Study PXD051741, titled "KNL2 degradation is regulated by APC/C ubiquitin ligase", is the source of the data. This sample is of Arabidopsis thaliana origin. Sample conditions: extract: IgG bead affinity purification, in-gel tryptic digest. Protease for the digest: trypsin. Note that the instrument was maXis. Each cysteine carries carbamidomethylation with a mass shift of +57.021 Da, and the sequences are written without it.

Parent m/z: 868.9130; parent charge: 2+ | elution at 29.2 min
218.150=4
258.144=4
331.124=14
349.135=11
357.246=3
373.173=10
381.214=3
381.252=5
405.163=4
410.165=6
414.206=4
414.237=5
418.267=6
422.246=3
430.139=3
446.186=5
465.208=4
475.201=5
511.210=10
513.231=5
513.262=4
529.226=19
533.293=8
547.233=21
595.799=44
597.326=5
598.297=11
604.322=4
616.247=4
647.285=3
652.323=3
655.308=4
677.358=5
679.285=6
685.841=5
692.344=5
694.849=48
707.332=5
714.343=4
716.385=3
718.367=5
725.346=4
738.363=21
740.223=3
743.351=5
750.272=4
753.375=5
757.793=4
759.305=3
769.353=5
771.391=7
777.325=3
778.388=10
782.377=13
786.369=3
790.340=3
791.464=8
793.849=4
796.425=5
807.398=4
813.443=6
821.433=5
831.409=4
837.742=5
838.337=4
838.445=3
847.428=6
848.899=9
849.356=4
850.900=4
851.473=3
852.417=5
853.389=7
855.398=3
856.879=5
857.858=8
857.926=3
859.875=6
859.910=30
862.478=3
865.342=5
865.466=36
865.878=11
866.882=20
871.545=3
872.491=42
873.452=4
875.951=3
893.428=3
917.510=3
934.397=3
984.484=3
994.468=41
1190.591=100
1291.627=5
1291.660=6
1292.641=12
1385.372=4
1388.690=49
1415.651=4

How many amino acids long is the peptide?
The peptide has 18 residues.

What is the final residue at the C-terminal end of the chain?
K, lysine.

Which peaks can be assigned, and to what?
y12+ 1190.591; y14+ 1388.690; y14++ 694.849; y12++ 595.799; y10+ 994.468; p-H2O++ 859.910; y15++ 738.363; b6+ 547.233; b6-H2O+ 529.226; b4-H2O+ 331.124; b4+ 349.135; internal SSPT 373.173; y8+ 778.388; y5+ 533.293; y4+ 418.267; y14-H2O++ 685.841; y13+ 1291.627; b8+ 743.351; b5+ 446.186; y2+ 218.150; b8-H2O+ 725.346; y6+ 604.322; y9+ 893.428

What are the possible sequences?
- SSSSPTPVTDSSADSLAK: high, 99%

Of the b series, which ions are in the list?
b4, b5, b6 and b8.

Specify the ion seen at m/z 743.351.
mz=743.351; ion=b8+; description=the first 8 residues (SSSSPTPV), charge 1+

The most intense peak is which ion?
mz=1190.591; ion=y12+; description=the last 12 residues (PVTDSSADSLAK), charge 1+